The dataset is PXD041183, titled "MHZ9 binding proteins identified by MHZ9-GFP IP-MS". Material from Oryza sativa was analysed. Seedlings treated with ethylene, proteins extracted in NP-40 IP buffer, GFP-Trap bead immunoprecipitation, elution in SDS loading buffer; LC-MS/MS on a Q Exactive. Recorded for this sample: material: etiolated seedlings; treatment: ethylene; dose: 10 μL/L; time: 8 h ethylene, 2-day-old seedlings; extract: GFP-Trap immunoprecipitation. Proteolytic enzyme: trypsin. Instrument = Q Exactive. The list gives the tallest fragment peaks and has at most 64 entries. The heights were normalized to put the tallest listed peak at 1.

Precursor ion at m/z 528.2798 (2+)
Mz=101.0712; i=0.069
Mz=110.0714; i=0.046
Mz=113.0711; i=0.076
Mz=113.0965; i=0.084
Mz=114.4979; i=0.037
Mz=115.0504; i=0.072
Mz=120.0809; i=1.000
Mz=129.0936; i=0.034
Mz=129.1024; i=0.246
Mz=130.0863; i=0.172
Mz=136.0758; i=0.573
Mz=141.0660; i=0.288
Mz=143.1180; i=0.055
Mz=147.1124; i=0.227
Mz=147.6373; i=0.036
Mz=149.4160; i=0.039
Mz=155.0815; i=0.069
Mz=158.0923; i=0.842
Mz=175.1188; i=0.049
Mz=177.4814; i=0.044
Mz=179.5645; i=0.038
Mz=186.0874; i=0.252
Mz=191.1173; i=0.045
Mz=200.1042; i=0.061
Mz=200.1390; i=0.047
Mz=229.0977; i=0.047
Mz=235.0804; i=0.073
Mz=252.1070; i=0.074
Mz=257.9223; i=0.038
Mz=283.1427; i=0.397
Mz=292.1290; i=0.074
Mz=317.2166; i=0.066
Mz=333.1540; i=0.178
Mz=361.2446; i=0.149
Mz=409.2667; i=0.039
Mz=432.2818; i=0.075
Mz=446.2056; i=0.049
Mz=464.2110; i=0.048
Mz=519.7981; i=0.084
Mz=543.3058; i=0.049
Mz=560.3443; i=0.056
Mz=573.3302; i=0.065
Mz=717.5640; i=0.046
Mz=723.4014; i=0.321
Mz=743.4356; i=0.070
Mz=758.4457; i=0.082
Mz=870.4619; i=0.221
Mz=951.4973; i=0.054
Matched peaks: 147.1124 [y(1) +K], 361.2446 [y(3) +TI], 432.2818 [y(4) +A], 560.3443 [y(5) +Q], 723.4014 [y(6) +Y], 870.4619 [y(7) +F], 186.0874 [b(2) +NA], 333.1540 [b(3) +F], 129.1024 [y(1)-H2O], 130.0863 [y(1)-NH3], 158.0923 [a(2)], 200.1042 [int(QA)], 292.1290 [int(YQ)], 464.2110 [int(YQAT)], 101.0712 [Imm-Q], 120.0809 [Imm-F], 136.0758 [Imm-Y]
First choice: NAFYQATIK [0.99]
Modified residues: none
Monoisotopic mass: 1054.5447 Da
Mass error: +0.3 ppm
Neutral mass: 1054.545 Da